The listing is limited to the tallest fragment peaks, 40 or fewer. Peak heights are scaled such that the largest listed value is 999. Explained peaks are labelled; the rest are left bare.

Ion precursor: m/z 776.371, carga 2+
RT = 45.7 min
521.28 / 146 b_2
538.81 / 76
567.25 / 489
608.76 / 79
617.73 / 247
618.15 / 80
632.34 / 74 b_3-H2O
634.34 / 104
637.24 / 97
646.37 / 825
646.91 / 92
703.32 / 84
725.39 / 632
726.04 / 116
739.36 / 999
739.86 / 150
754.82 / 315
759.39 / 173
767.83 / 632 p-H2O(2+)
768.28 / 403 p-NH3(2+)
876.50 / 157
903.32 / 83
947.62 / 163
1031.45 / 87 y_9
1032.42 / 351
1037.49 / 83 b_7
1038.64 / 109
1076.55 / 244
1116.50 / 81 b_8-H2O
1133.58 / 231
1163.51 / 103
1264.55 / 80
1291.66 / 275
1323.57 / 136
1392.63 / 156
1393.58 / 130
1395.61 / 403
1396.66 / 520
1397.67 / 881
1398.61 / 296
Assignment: [TMTpro]-TDEWGGSPENR
How sure: 0.60
Other contenders: anything else (prob. 0.40)
Precursor neutral mass: 1550.727 Da

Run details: Sample: Streptomyces formicae. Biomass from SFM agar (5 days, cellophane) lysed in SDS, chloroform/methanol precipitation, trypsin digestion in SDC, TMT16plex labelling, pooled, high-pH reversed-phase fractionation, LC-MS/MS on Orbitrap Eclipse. Recorded for this sample: material: whole-cell biomass; medium: SFM agar; time: 5 days growth. Digestion was done with trypsin. Mass spectrometer: Orbitrap Eclipse. Fragmentation method: CID. The fragment scans are low resolution (about ±0.5 m/z).